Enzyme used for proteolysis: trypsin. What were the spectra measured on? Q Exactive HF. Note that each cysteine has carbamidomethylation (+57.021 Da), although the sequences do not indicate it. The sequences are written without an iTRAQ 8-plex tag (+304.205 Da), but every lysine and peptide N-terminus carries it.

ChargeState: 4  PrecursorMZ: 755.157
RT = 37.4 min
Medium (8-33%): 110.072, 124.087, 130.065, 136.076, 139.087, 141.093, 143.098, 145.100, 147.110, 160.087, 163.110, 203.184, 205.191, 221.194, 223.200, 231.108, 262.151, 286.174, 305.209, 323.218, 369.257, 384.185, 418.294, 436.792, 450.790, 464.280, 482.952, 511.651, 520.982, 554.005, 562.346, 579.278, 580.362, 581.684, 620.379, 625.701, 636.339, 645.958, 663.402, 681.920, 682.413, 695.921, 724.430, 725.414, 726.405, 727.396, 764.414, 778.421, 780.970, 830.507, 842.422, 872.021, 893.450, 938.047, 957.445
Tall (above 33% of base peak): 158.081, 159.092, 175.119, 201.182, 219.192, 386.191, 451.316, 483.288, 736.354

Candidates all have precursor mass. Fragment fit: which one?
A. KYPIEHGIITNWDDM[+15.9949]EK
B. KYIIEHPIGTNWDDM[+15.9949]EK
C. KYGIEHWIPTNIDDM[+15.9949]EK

KYPIEHGIITNWDDM[+15.9949]EK, choice A. Matched b and y ions by option: 14 for A, 12 for B and 8 for C.

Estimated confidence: 0.99
Labelled peaks: 451.316: y1, 580.362: y2, 727.396: y3, 842.422: y4, 957.445: y5, 736.354: y9++, 369.257: b1++, 450.790: b2++, 620.379: b5++, 830.507: b9++, 554.005: b9+++, 938.047: b11++, 625.701: b11+++, 764.414: b14+++, 562.346: y2-H2O, 778.421: y4-CH4SO, 893.450: y5-CH4SO, 872.021: b10-H2O++, 110.072: immonium H, 136.076: immonium Y, 159.092: immonium W, 305.209: whole tag